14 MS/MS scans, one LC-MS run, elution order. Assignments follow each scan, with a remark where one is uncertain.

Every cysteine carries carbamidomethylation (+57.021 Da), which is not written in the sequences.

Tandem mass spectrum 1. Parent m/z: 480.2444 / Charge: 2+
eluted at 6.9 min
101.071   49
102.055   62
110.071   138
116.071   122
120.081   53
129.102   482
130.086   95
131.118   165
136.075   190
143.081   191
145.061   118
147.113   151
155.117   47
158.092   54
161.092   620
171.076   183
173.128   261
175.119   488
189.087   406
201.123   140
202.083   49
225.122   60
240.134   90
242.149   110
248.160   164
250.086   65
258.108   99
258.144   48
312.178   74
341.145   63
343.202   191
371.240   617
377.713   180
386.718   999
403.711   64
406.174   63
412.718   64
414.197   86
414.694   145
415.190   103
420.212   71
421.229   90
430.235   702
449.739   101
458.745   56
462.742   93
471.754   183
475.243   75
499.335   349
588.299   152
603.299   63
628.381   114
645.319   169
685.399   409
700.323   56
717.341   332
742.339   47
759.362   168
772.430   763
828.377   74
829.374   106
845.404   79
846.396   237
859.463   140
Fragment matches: y1 +K (147.113) | y2 +T (248.160) | y4 +GD (420.212) | y6 +PA (588.299) | y7 +G (645.319) | y8 +N (759.362) | y9 +S (846.396) | b2 +LS (201.123) | y1-H2O (129.102) | y1-NH3 (130.086) | y8-NH3 (742.339) | y9-H2O (828.377) | y9-NH3 (829.374) | y9-H2O 2+ (414.694) | y9-NH3 2+ (415.190) | a2 (173.128)
Peptide call: LSNGPAGDTK (0.99)
Chemical formula: C39H66N12O16

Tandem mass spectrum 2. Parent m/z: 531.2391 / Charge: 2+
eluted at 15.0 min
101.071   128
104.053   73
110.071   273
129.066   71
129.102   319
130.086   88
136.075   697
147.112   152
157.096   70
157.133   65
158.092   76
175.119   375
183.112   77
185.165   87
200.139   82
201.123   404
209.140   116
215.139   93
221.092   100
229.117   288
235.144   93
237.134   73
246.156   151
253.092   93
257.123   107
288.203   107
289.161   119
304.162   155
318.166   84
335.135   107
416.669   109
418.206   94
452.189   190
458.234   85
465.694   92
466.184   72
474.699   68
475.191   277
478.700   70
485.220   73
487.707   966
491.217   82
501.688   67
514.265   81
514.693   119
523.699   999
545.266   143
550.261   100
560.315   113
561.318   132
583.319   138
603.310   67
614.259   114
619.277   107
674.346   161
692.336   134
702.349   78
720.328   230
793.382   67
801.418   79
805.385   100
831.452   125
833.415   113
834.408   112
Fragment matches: y1 +R (175.119) | y3 +YM(+15.99) (485.220) | y4 +E (614.259) | b2 +YG (221.092) | b3 +N (335.135) | y1-NH3 (158.092) | y4-CH4SO (550.261) | y7-CH4SO (834.408) | M immonium (104.053) | Y immonium (136.075)
Peptide call: YGNIEYM(+15.99)R (0.98)
Chemical formula: C46H68N12O15S
Organism: Arabidopsis thaliana

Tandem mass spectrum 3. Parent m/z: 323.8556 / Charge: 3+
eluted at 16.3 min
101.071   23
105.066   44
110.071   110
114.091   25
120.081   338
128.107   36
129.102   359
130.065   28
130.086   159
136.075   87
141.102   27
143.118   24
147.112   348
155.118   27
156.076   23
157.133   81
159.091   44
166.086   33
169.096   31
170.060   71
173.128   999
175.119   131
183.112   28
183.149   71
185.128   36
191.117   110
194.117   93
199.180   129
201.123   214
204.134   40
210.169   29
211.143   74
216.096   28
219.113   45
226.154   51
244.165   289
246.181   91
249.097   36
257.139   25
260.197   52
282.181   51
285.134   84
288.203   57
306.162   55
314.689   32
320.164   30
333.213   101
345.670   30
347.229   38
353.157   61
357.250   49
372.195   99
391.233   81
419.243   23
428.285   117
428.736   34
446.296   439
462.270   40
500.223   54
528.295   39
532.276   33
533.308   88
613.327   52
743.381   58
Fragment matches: y1 +K (147.112) | y2 +P (244.165) | y3 +F (391.233) | y4 +H (528.295) | y6 +SQ (743.381) | y6 2+ (372.195) | y7 2+ +L (428.736) | y1-H2O (129.102) | y1-NH3 (130.086) | y2-H2O (226.154) | y5-NH3 2+ (320.164) | a2 (199.180) | internal SQH (353.157) | internal SQHF (500.223) | Q immonium (101.071) | H immonium (110.071) | F immonium (120.081)
Peptide call: LLSQHFPK (0.99)
Chemical formula: C46H72N12O11
Organism: Arabidopsis thaliana

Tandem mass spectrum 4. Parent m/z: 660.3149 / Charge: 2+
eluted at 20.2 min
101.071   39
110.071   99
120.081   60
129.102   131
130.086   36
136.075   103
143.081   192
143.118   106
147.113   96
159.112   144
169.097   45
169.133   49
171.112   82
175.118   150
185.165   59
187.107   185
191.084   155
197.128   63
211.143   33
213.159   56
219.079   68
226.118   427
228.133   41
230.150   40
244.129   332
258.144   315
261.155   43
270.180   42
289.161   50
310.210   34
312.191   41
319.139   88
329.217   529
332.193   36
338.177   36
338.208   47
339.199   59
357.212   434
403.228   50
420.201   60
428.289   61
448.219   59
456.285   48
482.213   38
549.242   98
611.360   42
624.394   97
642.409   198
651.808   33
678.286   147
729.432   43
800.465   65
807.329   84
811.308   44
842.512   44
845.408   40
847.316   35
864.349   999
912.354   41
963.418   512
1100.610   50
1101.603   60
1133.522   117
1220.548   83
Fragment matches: y1 +R (175.118) | y2 +N (289.161) | y3 +M (420.201) | y4 +E (549.242) | y5 +E (678.286) | y6 +E (807.329) | y7 +G (864.349) | y8 +V (963.418) | y8 2+ (482.213) | y10 +GL (1133.522) | y11 +S (1220.548) | b2 +VS (187.107) | b3 +G (244.129) | b4 +L (357.212) | b5 +V (456.285) | y7-NH3 (847.316) | b2-H2O (169.097) | b3-H2O (226.118) | b4-H2O (339.199) | a2 (159.112) | a4 (329.217) | a5 (428.289) | precursor-NH3 2+ (651.808) | internal GL-CO (143.118) | internal GL (171.112) | internal LV-CO (185.165) | internal LV (213.159) | internal SGL (258.144) | internal GLV (270.180)
Peptide call: VSGLVGEEEMNR (0.99)
Chemical formula: C53H90N16O21S

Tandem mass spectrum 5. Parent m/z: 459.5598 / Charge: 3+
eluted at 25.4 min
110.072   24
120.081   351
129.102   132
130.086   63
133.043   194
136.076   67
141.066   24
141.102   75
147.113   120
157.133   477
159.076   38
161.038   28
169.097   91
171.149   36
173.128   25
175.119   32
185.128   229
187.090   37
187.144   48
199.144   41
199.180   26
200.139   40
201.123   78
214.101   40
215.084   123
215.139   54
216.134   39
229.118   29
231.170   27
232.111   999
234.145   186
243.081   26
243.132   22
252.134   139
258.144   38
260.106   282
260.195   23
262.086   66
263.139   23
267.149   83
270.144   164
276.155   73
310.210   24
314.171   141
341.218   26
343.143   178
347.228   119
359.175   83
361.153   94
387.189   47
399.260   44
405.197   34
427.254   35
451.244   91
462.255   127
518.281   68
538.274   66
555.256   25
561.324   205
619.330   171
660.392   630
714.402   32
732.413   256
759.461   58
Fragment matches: y1 +R (175.119) | y4 +PHE (538.274) | a2 (267.149) | H immonium (110.072) | F immonium (120.081)
Peptide call: FFLGTDSAPHER (0.55); KSKNDGNDEIEK (0.25)
More than one peptide fits the precursor and some of the fragments.
Likely also present: ALLTLEEK, 2+, precursor 458.77. Ions: y1 (147.113) | b2 (185.128) | y2 (276.155) | b4 (399.260) | y3 (405.197) | y4 (518.281) | y5 (619.330) | y6 (732.413)

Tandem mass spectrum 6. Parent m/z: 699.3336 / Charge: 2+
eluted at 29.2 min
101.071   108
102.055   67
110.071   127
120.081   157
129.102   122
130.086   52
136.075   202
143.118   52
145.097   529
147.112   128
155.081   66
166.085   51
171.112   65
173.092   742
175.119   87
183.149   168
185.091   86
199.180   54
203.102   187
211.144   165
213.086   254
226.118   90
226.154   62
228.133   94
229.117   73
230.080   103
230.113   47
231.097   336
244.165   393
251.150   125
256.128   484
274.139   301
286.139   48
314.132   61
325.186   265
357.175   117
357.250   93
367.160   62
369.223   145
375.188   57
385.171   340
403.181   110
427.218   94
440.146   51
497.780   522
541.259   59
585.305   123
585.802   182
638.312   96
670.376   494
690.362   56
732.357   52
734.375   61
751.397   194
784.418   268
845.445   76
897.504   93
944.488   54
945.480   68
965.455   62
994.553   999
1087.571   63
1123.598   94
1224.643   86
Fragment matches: y1 +R (175.119) | y6 (732.357) | y7 +L (845.445) | y9 +EI (1087.571) | b3 +YM(+15.99)E (440.146) | Q immonium (101.071) | E immonium (102.055) | Y immonium (136.075)
Peptide call: YM(+15.99)EILQEVSNR (0.65)
Likely also present: TATEPLNPSELPK, 2+, precursor 698.87. Ions: y1 (147.112) | b2 (173.092) | y2 (244.165) | b3 (274.139) | y3 (357.250) | b4 (403.181) | y6 (670.376) | y7 (784.418) | y8 (897.504) | y9 (994.553) | y10 (1123.598) | y11 (1224.643)

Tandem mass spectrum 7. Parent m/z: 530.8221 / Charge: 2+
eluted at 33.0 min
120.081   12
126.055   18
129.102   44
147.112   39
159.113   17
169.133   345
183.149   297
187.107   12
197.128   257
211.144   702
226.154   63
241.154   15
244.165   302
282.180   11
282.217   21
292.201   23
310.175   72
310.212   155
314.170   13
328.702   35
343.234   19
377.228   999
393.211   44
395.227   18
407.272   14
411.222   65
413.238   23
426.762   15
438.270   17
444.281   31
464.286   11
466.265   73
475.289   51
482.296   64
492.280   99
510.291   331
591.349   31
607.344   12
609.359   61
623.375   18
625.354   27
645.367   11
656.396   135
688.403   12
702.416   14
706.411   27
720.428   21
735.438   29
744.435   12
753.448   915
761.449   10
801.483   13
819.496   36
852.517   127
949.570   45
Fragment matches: y7 (761.449) | b2 +SV (187.107) | y7-NH3 (744.435) | b3-H2O (282.180) | a2 (159.113)
Peptide call: SVITTTGLLR (0.60)

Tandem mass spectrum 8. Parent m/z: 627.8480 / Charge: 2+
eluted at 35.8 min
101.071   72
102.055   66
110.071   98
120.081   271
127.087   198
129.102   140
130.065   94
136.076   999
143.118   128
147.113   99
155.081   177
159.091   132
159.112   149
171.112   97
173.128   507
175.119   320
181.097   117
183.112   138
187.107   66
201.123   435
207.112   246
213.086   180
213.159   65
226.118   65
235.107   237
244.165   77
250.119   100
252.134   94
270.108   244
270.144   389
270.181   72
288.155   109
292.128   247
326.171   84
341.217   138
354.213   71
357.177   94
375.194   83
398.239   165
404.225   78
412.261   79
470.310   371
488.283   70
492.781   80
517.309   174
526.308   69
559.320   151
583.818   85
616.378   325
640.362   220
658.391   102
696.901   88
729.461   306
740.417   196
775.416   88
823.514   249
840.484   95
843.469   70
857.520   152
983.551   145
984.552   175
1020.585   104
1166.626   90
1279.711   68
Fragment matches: y1 +R (175.119) | y3 +QT (404.225) | y4 +L (517.309) | y5 +V (616.378) | y6 +I (729.461) | y7 +Q (857.520) | y8 +Y (1020.585) | b2 +YA (235.107) | a2 (207.112) | internal QIV (341.217) | Q immonium (101.071) | Y immonium (136.076)
Peptide call: YAYQIVLQTR (0.99)
Chemical formula: C58H91N15O16
Likely also present: GPDPDLVAIAER, 2+, precursor 626.83. Ions: b2 (155.081) | b3 (270.108) | y4 (488.283) | y5 (559.320) | y6 (658.391) | y9 (983.551)

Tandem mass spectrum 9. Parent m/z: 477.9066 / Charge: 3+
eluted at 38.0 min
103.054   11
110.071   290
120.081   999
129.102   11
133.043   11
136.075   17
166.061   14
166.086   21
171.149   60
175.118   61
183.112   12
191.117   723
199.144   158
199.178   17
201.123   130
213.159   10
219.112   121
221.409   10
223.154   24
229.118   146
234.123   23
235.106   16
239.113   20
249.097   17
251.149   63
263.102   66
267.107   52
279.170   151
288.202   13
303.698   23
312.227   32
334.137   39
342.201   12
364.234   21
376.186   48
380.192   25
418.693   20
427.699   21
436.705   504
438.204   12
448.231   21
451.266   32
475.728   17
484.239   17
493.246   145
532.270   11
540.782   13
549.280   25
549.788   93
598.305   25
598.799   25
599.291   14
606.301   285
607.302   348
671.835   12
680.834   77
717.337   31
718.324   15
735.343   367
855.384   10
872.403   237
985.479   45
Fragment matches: y1 +R (175.118) | y2 +L (288.202) | y3 +C (448.231) | y4 +T (549.280) | y5 +G (606.301) | y6 +E (735.343) | y7 +H (872.403) | y7 2+ (436.705) | y8 +L (985.479) | y8 2+ (493.246) | y9 2+ +L (549.788) | y10 2+ +D (607.302) | y11 2+ +F (680.834) | b2 +AF (219.112) | b3 +D (334.137) | y6-H2O (717.337) | y7-H2O 2+ (427.699) | y8-H2O 2+ (484.239) | y9-H2O 2+ (540.782) | y11-H2O 2+ (671.835) | a2 (191.117) | internal DL-CO (201.123) | internal LH-CO (223.154) | internal DL (229.118) | internal FD-CO (235.106) | internal HE-CO (239.113) | internal HE-H2O (249.097) | internal LH (251.149) | internal FD (263.102) | internal HE (267.107) | internal DLL (342.201) | internal LLH (364.234) | internal FDL (376.186) | internal LHE (380.192) | H immonium (110.071) | F immonium (120.081) | C(cam) immonium (133.043)
Peptide call: AFDLLHEGTCLR (0.99)
Chemical formula: C62H98N18O19S

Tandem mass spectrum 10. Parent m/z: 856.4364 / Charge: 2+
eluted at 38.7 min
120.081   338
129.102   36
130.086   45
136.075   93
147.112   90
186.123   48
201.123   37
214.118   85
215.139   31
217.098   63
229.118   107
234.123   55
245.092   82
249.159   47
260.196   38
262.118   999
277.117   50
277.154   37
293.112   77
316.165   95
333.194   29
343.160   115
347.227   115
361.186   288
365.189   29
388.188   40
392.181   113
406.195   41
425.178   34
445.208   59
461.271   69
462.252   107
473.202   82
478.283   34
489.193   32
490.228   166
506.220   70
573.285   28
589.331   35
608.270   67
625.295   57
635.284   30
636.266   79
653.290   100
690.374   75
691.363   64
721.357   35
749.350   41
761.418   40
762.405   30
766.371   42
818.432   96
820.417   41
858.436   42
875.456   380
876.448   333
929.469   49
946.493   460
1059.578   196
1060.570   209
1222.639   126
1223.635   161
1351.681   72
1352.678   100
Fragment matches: y1 +K (147.112) | y2 +I (260.196) | y3 +S (347.227) | y4 +N (461.271) | y5 +Q (589.331) | y6 +T (690.374) | y7 +A (761.418) | y8 +G (818.432) | y9 +G (875.456) | y10 +A (946.493) | y11 +I (1059.578) | y12 +Y (1222.639) | y13 +E (1351.681) | b2 +FN (262.118) | b3 +V (361.186) | b4 +E (490.228) | b5 +Y (653.290) | b6 +I (766.371) | y1-H2O (129.102) | y1-NH3 (130.086) | y9-NH3 (858.436) | y10-NH3 (929.469) | b2-NH3 (245.092) | b4-NH3 (473.202) | b5-H2O (635.284) | b5-NH3 (636.266) | b6-NH3 (749.350) | a2 (234.123) | a3 (333.194) | a5 (625.295) | internal NV-CO (186.123) | internal SI (201.123) | internal NV (214.118) | internal VE (229.118) | internal YI-CO (249.159) | internal YI (277.154) | internal EY (293.112) | internal NVE (343.160) | internal EYI-H2O (388.188) | internal VEY (392.181) | internal EYI (406.195) | internal NVEY (506.220) | F immonium (120.081) | Y immonium (136.075) | y12 iso1 (1223.635) | y13 iso1 (1352.678)
Peptide call: FNVEYIAGGATQNSIK (0.99)
Chemical formula: C76H118N20O25

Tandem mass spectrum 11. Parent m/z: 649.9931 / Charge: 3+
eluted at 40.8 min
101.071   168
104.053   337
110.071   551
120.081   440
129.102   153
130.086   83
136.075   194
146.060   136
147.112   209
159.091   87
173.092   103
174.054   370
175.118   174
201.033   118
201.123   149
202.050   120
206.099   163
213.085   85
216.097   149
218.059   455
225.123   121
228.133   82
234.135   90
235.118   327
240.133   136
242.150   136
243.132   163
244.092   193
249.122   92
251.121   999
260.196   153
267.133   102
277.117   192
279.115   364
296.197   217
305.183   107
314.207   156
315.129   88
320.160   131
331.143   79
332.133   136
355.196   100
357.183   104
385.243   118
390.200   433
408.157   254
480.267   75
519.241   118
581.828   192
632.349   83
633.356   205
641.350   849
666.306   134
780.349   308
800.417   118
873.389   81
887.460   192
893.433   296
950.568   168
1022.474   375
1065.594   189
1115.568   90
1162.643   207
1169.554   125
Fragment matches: y1 +K (147.112) | y3 +TG (305.183) | y8 (800.417) | y9 +S (887.460) | y11 +DI (1115.568) | b2 +GC (218.059) | b3 +L (331.143) | y1-H2O (129.102) | y1-NH3 (130.086) | Q immonium (101.071) | H immonium (110.071) | F immonium (120.081)
Peptide call: GCLQFVQDISGTTHVTGK (0.90)
Chemical formula: C83H134N24O28S
Likely also present: MFEINFENEK, 2+, precursor 650.80. Ions: b2 (279.115) | y3 (390.200) | b3 (408.157) | y4 (519.241) | y5 (666.306) | y6 (780.349) | y7 (893.433) | y8 (1022.474)

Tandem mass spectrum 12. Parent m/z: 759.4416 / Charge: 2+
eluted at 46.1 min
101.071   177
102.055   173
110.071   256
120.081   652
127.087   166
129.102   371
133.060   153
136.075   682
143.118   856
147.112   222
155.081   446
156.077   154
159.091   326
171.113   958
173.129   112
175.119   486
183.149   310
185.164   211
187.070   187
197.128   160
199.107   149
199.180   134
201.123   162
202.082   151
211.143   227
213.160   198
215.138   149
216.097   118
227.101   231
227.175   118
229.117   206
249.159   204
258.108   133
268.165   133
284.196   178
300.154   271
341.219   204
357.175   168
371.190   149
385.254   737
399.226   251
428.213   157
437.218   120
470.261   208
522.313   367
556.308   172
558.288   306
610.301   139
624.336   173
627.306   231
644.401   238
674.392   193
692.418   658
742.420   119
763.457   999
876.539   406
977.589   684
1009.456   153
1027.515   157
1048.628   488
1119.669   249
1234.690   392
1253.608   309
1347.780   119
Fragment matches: y1 +R (175.119) | y3 +PL (385.254) | y4 +H (522.313) | y6 +GL (692.418) | y7 +A (763.457) | y8 +I (876.539) | y9 +T (977.589) | y10 +A (1048.628) | y11 +A (1119.669) | y12 +D (1234.690) | y13 +L (1347.780) | y13 2+ (674.392) | b2 +AV (171.113) | b3 +L (284.196) | b4 +D (399.226) | b5 +A (470.261) | b7-H2O (624.336) | a2 (143.118) | internal PL-CO (183.149) | internal VL-CO (185.164) | internal DA (187.070) | internal TI-H2O (197.128) | internal LD-CO (201.123) | internal PL (211.143) | internal VL (213.160) | internal TI (215.138) | internal LD (229.117) | internal DAA (258.108) | internal LDA (300.154) | internal LDAA (371.190) | H immonium (110.071)
Peptide call: AVLDAATIAGLHPLR (0.99)
Chemical formula: C68H116N20O19

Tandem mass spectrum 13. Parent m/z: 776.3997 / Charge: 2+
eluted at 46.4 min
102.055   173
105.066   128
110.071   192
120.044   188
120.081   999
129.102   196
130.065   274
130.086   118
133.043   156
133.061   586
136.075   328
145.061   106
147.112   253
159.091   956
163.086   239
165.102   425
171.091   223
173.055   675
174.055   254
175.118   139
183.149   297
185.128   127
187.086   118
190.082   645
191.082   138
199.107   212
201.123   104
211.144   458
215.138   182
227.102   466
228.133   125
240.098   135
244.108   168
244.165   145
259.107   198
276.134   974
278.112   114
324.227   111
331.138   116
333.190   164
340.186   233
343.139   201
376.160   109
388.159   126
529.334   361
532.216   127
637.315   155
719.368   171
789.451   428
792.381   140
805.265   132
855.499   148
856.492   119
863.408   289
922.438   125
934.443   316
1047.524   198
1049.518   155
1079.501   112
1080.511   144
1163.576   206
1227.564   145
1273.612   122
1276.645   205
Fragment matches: y1 +K (147.112) | y5 (529.334) | y7 +PY (789.451) | y10 +NME (1163.576) | b2 +FQ (276.134) | y1-H2O (129.102) | y1-NH3 (130.086) | y2-NH3 (201.123) | b2-NH3 (259.107) | E immonium (102.055) | F immonium (120.081) | Y immonium (136.075)
Peptide call: FQINMEPYPTLAK (0.99)
Chemical formula: C72H110N16O20S

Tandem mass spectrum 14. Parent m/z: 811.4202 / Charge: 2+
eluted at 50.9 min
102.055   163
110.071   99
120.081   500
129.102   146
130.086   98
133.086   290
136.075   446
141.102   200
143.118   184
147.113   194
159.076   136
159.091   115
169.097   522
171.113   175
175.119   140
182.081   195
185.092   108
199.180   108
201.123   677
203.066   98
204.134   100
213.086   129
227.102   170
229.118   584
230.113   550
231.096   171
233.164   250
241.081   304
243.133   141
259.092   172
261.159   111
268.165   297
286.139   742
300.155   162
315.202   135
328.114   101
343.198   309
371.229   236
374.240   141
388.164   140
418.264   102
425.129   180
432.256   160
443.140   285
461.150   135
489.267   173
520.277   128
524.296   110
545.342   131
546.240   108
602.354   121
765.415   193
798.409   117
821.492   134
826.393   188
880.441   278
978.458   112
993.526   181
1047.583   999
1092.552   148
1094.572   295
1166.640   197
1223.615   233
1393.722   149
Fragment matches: y1 +K (147.113) | y3 +NL (374.240) | y4 +D (489.267) | y5 +L (602.354) | y6 +Y (765.415) | y7 +D (880.441) | y8 +L (993.526) | y9 +T (1094.572) | y10 +E (1223.615) | y12 +GL (1393.722) | b2 +VE (229.118) | b3 +G (286.139) | y1-H2O (129.102) | y1-NH3 (130.086) | a2 (201.123) | internal EGL (300.155) | E immonium (102.055) | Y immonium (136.075)
Peptide call: VEGLETLDYLDNLK (0.99)
Chemical formula: C72H116N16O26
Organism: Arabidopsis thaliana

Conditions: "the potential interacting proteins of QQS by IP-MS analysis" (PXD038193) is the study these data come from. The specimen is from Arabidopsis thaliana. Conditions of this sample: material: anthers; time: flower stage 12-15; genotype: wild type; extract: anti-FLAG immunoprecipitation. For digestion, trypsin was used. Peptides were fragmented with HCD and the spectra were recorded on LTQ.